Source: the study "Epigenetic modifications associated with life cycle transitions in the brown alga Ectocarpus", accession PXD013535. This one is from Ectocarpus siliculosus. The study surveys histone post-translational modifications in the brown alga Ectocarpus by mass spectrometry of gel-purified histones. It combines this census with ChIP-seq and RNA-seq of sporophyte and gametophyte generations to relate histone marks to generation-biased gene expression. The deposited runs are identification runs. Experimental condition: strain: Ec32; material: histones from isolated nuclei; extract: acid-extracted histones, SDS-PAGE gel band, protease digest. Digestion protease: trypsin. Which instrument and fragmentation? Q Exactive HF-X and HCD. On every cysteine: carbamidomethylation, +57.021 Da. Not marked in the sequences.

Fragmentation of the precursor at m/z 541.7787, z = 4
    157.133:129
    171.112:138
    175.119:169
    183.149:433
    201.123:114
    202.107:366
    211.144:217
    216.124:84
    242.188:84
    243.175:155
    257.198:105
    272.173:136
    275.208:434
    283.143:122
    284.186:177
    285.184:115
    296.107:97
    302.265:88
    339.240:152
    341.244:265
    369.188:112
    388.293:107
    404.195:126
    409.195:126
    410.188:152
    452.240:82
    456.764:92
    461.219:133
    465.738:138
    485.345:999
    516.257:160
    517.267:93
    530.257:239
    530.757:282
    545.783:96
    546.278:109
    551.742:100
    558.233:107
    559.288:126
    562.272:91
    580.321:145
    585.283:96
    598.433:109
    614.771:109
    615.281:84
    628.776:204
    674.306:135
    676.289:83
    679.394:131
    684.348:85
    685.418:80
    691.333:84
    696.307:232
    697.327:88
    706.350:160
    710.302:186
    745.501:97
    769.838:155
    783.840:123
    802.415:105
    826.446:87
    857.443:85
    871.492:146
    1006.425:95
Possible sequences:
- LSSRDDKMCYYFLPIKK	high, 99%
Explained intensity: 33%; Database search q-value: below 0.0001; From protein: Mesencephalic astrocyte-derived neurotrophic factor homolog (Esi_0099_0090, D8LUC3); Taxon: Ectocarpus siliculosus
Peak labels: 201.123 = b(2) | 243.175 = y(4)(2+) | 257.198 = y(2)-H2O | 275.208 = y(2) | 339.240 = internal PIK | 388.293 = y(3) | 485.345 = y(4) | 559.288 = b(5) | 598.433 = y(5) | 628.776 = b(10)(2+) | 674.306 = b(6) | 684.348 = y(16)(3+) | 710.302 = b(11)(2+) | 745.501 = y(6) | 783.840 = b(12)(2+) | 802.415 = b(7)